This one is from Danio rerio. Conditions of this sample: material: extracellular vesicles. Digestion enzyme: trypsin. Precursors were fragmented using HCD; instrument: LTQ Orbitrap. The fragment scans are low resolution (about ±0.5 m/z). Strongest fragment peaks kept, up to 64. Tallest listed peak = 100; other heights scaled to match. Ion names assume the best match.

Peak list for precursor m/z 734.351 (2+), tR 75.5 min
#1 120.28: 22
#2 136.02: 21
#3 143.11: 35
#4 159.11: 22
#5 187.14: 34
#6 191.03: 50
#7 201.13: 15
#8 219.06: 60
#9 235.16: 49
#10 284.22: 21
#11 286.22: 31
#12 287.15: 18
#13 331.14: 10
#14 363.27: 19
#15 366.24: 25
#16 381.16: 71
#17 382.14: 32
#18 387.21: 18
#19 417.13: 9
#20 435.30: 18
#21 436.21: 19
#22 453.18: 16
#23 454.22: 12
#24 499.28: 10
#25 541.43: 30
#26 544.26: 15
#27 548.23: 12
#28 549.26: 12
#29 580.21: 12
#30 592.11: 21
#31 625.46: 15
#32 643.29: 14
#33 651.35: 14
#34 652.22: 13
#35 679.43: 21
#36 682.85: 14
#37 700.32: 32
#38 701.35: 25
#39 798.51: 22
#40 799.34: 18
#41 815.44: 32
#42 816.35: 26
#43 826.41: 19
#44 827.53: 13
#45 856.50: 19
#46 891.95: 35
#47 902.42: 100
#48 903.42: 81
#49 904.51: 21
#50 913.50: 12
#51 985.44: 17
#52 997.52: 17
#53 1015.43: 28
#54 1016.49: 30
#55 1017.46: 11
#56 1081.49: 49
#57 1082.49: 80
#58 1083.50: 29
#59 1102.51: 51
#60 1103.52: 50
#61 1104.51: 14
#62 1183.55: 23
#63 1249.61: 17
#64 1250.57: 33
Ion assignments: 284.22 = y2 | 381.16 = y3 | 544.26 = y4 | 643.29 = y5 | 700.32 = y6 | 815.44 = y7 | 902.42 = y8 | 1015.43 = y9 | 1102.51 = y10 | 1249.61 = y11 | 219.06 = b2 | 366.24 = b3 | 453.18 = b4 | 363.27 = y3-18 | 997.52 = y9-18 | 201.13 = b2-18 | 548.23 = b5-18 | 191.03 = a2 | 136.02 = immonium Y
Candidates:
- SMFSLSN[Deamidated]GVYPHK: 0.90
PTMs: deamidation on N7 | Formula: C66H98N16O20S | Calculated mass: 1466.6864 Da | Backbone bonds with an ion: 10 of 12 | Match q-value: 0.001 | Order taken from the database: S1-M2, H12-K13